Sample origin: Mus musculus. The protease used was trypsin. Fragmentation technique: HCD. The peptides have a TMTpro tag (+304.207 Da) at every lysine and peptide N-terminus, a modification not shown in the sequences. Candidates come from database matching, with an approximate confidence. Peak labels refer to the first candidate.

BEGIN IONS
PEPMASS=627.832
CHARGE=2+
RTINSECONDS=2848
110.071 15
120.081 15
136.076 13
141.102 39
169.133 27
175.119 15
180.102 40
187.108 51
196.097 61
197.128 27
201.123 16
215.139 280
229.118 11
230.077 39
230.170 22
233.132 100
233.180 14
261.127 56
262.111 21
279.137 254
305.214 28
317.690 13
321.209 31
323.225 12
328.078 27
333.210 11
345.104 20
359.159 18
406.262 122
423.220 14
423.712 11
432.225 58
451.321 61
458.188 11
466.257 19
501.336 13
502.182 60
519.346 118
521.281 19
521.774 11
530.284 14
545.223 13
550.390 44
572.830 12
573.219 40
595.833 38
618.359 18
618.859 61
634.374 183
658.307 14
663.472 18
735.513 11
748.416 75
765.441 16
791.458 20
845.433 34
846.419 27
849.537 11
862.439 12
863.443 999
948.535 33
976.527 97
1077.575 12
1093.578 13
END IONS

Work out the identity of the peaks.
201.12,int. LD-28
215.14,y2-64
229.12,int. LD
230.08,int. DN
261.13,y2-18
279.14,y2
305.21,whole tag
345.10,int. DND
406.26,b1
458.19,int. LDND
501.34,b2-18
519.35,b2
595.83,p-64(2+)
634.37,b3
748.42,b4
845.43,b5-18
846.42,b5-17
863.44,b5
948.54,a6
976.53,b6

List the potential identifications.
TLDNDIM[+15.9949]L
Certainty: 99%

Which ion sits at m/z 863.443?
m/z 863.443 is identified as b5, representing the first 5 residues (TLDND), charge 1+.

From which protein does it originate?
Anionic trypsin-2 (Prss2, P07146), residues 103 to 110; the same sequence is also encoded elsewhere (other genes: 3).

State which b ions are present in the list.
b1, b2, b3, b4, b5 and b6.

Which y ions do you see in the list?
y2.